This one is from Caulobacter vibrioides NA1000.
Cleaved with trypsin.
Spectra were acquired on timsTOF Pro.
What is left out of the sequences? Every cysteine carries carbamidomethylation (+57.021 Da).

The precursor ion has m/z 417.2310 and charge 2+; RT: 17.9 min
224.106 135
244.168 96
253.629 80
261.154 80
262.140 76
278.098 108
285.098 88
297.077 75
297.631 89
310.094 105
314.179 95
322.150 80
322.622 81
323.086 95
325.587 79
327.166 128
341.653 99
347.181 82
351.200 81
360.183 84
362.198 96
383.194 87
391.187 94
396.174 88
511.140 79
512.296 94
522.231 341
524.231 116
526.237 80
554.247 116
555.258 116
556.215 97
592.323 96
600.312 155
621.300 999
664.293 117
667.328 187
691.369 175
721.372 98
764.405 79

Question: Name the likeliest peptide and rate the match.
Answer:
- LVVCTNK (almost certain)

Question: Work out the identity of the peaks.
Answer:
261.15	y2+
362.20	y3+
522.23	y4+
621.30	y5+

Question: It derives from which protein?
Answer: Phosphoglycolate phosphatase (gph, Q9A5Z2), residues 115 to 121.

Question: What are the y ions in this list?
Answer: y2, y3, y4 and y5.

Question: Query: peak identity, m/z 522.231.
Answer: The signal at m/z 522.231 is annotated y4+: the last 4 residues (CTNK), charge 1+.

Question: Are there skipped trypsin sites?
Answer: No missed sites.